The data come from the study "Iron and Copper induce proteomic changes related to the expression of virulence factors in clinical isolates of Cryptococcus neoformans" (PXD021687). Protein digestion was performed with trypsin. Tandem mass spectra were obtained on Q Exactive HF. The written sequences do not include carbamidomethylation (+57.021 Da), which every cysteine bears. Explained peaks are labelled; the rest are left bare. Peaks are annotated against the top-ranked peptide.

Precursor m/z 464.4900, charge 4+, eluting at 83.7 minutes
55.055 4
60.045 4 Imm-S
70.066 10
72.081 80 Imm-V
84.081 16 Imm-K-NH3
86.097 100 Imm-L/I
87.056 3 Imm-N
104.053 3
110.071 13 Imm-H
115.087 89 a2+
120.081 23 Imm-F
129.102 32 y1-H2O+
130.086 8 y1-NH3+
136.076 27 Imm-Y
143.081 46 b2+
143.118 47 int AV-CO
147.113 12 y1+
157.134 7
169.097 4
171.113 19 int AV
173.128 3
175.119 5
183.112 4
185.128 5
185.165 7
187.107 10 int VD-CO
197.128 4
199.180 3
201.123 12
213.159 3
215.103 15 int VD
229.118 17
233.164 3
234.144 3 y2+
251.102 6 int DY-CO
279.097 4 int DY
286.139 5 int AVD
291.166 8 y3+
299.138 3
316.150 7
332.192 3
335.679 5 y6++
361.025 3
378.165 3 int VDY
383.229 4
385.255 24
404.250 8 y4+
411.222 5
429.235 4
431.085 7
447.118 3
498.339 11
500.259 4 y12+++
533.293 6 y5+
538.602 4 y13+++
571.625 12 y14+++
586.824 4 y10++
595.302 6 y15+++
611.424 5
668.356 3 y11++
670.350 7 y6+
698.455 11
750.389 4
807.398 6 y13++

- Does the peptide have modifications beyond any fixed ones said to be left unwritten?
  Nope.

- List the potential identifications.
  AAVDYYKNIFHEIGSK, probability 0.99

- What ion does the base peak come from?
  What appears at m/z 86.097 is Imm-L/I, namely the immonium ion of leucine or isoleucine.

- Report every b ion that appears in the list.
  b2.